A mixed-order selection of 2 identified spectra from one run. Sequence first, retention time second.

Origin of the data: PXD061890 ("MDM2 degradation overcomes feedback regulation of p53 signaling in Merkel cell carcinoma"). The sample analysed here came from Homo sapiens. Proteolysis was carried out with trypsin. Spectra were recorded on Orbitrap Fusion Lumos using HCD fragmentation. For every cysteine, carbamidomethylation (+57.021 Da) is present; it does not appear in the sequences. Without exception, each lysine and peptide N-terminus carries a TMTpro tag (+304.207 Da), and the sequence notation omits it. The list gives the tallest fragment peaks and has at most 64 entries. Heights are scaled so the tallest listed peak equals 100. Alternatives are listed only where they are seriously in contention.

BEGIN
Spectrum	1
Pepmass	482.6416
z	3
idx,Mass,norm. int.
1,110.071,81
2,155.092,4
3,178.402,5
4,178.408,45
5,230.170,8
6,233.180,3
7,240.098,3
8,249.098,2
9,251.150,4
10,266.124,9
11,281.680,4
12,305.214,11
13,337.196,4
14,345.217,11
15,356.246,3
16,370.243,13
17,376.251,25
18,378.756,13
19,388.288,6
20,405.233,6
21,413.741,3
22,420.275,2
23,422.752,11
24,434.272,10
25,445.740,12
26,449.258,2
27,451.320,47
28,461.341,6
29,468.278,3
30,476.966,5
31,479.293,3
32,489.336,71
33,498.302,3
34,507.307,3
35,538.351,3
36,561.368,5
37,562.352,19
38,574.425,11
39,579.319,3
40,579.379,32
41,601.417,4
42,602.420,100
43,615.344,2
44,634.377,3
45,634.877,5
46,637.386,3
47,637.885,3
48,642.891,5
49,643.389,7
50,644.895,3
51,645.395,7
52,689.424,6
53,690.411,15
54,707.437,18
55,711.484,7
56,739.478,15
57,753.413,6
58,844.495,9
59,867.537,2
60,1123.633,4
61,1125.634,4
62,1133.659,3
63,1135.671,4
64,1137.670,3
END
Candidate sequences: {"ALLHQQK": "99%"}
Peaks accounted for: 451.320 [y1+]; 579.379 [y2+]; 707.437 [y3+]; 844.495 [y4+]; 422.752 [y4++]; 479.293 [y5++]; 376.251 [b1+]; 489.336 [b2+]; 602.420 [b3+]; 739.478 [b4+]; 370.243 [b4++]; 867.537 [b5+]; 434.272 [b5++]; 498.302 [b6++]; 561.368 [y2-H2O+]; 562.352 [y2-NH3+]; 281.680 [y2-NH3++]; 689.424 [y3-H2O+]; 690.411 [y3-NH3+]; 461.341 [a2+]; 574.425 [a3+]; 711.484 [a4+]; 476.966 [precursor-NH3+++]; 251.150 [internal LH]; 266.124 [internal HQ]; 110.071 [Imm-H]; 305.214 [tag ion]
RT: 11.5 min

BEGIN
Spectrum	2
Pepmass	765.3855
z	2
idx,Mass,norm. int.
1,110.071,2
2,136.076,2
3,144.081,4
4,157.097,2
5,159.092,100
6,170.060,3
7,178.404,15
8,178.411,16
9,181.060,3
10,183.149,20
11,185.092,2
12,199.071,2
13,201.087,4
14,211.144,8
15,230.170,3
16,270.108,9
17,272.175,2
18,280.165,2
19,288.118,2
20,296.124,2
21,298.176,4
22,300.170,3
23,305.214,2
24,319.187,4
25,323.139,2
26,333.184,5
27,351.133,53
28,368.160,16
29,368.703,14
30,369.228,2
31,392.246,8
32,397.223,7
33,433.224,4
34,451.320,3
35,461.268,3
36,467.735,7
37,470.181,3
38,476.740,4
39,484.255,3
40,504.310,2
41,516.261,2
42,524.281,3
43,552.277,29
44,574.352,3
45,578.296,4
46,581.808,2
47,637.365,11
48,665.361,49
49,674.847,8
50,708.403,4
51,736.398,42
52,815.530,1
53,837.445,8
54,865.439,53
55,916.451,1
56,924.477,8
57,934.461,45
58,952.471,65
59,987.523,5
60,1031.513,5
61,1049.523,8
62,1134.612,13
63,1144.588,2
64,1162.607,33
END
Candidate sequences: {"SCIAESPLWY": "99%"}
Peaks accounted for: 368.160 [y2+]; 578.296 [y4+]; 392.246 [b1+]; 552.277 [b2+]; 665.361 [b3+]; 736.398 [b4+]; 865.439 [b5+]; 952.471 [b6+]; 1049.523 [b7+]; 1162.607 [b8+]; 934.461 [b6-H2O+]; 1031.513 [b7-H2O+]; 1144.588 [b8-H2O+]; 524.281 [a2+]; 637.365 [a3+]; 708.403 [a4+]; 837.445 [a5+]; 924.477 [a6+]; 1134.612 [a8+]; 157.097 [internal SP-CO]; 183.149 [internal PL-CO]; 185.092 [internal SP]; 201.087 [internal AE]; 211.144 [internal PL]; 270.108 [internal AES-H2O]; 272.175 [internal LW-CO]; 280.165 [internal SPL-H2O]; 288.118 [internal AES]; 298.176 [internal SPL]; 300.170 [internal LW]; 397.223 [internal PLW]; 484.255 [internal SPLW]; 136.076 [Imm-Y]; 159.092 [Imm-W]; 305.214 [tag ion]
RT: 57.6 min